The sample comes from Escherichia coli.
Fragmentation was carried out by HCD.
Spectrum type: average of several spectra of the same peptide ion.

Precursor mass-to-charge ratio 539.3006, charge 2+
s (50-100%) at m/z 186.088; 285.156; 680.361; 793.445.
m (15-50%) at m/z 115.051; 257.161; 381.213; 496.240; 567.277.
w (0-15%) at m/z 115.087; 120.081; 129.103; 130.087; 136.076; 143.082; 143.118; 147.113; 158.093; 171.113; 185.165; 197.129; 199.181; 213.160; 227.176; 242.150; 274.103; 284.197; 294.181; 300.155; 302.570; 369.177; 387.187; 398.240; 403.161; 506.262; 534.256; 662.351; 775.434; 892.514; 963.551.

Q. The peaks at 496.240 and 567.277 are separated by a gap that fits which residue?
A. With a residue mass of 71.037, alanine (A) matches the gap of 71.037.

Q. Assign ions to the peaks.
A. [(115.051, "b1"), (120.081, "imm(F)"), (129.103, "y1-H2O"), (130.087, "y1-NH3"), (143.118, "int. AV-CO"), (147.113, "y1"), (158.093, "a2"), (171.113, "int. AV"), (185.165, "int. VL-CO"), (186.088, "b2"), (199.181, "int. LL-CO"), (213.160, "int. VL"), (227.176, "int. LL"), (257.161, "a3"), (274.103, "int. ADS"), (284.197, "int. AVL"), (285.156, "b3"), (294.181, "y2"), (300.155, "int. LAD"), (381.213, "y3"), (387.187, "int. LADS"), (398.240, "b4"), (496.240, "y4"), (567.277, "y5"), (662.351, "y6-H2O"), (680.361, "y6"), (775.434, "y7-H2O"), (793.445, "y7"), (892.514, "y8"), (963.551, "y9")]

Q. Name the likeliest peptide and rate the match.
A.
* (carb)-AAVLLADSFK | 99%

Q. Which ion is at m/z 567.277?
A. The identity of the m/z 567.277 peak is y5: the last 5 residues (ADSFK), charge 1+.